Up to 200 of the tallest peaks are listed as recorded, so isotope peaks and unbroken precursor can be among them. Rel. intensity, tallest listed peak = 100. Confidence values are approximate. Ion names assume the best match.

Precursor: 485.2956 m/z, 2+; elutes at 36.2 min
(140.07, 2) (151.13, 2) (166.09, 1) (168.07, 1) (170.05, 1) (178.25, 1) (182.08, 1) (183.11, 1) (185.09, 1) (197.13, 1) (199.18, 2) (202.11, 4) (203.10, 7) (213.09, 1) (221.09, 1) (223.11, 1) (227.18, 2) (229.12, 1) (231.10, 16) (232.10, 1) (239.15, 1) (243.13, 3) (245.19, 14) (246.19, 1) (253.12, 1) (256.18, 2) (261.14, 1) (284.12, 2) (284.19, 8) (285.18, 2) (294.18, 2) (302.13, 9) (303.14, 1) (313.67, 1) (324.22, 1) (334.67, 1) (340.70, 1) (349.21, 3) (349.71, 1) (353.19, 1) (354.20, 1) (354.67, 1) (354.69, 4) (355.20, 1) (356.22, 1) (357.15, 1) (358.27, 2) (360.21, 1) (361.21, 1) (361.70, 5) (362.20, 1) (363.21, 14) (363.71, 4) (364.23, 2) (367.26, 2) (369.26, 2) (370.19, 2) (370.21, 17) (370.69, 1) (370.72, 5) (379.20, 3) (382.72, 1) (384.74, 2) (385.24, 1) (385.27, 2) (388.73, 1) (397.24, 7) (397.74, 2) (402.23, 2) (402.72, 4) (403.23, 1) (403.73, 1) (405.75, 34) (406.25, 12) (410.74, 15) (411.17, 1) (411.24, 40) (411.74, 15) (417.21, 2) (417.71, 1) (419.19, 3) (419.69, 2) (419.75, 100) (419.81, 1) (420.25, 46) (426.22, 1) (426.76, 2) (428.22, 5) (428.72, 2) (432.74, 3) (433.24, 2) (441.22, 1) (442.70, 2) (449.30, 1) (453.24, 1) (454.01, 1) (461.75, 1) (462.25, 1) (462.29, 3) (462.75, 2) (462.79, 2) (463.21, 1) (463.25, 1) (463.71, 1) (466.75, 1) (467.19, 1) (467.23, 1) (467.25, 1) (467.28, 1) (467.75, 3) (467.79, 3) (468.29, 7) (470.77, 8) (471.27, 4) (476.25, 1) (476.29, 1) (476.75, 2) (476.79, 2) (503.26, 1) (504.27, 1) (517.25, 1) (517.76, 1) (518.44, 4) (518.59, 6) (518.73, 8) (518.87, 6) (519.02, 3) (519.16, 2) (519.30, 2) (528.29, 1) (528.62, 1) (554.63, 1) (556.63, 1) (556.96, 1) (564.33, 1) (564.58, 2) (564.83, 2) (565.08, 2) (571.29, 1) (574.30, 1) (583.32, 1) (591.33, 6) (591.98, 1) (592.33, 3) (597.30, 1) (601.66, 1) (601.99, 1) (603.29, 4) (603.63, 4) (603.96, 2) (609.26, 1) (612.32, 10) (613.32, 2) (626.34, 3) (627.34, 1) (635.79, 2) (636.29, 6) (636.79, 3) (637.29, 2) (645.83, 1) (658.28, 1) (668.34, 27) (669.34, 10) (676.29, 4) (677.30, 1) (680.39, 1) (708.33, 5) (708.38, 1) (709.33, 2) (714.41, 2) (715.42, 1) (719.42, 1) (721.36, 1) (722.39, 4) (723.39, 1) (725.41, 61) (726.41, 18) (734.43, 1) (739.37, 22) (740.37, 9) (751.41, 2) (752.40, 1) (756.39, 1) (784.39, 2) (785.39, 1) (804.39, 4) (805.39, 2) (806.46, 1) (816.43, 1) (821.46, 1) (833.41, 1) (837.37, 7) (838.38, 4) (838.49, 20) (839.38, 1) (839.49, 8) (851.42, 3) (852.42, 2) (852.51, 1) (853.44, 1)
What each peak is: 245.19 -> y2; 358.27 -> y3; 714.41 -> y7; 256.18 -> b2; 612.32 -> b6; 725.41 -> b7; 363.21 -> b7^2; 838.49 -> b8; 419.75 -> b8^2; 227.18 -> y2-18; 239.15 -> b2-17; 353.19 -> b3-17; 708.38 -> b7-17; 354.20 -> b7-18^2; 354.69 -> b7-17^2; 821.46 -> b8-17; 410.74 -> b8-18^2; 411.24 -> b8-17^2; 476.29 -> parent-18^2; 357.15 -> int NGGQ; 246.19 -> y2 M+1; 355.20 -> b7-17^2 M+1; 363.71 -> b7^2 M+1; 411.74 -> b8-17^2 M+1; 420.25 -> b8^2 M+1; 613.32 -> b6 M+1; 715.42 -> y7 M+1; 726.41 -> b7 M+1; 839.49 -> b8 M+1
Best candidate: VRNGGQILI
Confidence: 99%
Not ruled out: n/a
Formula: C42H76N14O12; Error: -0.1 ppm; Share of listed intensity explained: 45%; Protein: Protein SEC13 homolog (SEC13, P55735); Protein's organism: Homo sapiens; Order taken from the database: V1-R2, N3-Q6

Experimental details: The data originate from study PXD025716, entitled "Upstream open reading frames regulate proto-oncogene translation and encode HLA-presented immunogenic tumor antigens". The sample was sourced from Homo sapiens. Sample details: material: CD34-enriched hematopoietic progenitor cells from mobilized blood; clinical group: benign (no hematological malignancy); extract: HLA class I peptides (W6/32 immunoaffinity); method: nano-LC-MS/MS, Orbitrap Fusion Lumos, CID, positive. Peptides analyzed as is, no protease digest. Fragmentation was carried out by CID.